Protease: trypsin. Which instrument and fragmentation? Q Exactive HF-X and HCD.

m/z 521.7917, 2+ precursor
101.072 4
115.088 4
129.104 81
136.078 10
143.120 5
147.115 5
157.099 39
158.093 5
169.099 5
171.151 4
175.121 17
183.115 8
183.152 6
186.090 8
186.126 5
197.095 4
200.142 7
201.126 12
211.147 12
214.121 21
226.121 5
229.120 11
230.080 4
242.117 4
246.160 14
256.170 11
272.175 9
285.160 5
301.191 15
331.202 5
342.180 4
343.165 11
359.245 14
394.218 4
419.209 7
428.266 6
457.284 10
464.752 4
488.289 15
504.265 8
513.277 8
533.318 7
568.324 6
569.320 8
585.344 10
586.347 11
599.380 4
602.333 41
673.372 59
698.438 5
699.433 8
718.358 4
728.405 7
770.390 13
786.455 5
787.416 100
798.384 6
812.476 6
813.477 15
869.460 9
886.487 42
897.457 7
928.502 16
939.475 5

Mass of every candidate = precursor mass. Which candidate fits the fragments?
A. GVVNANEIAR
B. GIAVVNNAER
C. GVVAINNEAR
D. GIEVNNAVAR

GVVNANEIAR, candidate A. The matched b and y ions number 10 for A, 1 for B, 6 for C and 2 for D.

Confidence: 99%
Peaks accounted for:
a2	129.104
b2	157.099
y1-17	158.093
y1	175.121
int NA	186.090
int VN-28	186.126
int VN	214.121
y2	246.160
b3	256.170
int VNA	285.160
y3	359.245
y4	488.289
p-17(2+)	513.277
y5	602.333
y6	673.372
y7-17	770.390
y7	787.416
y8-17	869.460
y8	886.487
Probably co-isolated: LDNIQGVGPK/2 at m/z 520.80, with y1 147.115, b2 229.120, y3 301.191, b3 343.165, y5 457.284, y6 585.344, y8 812.476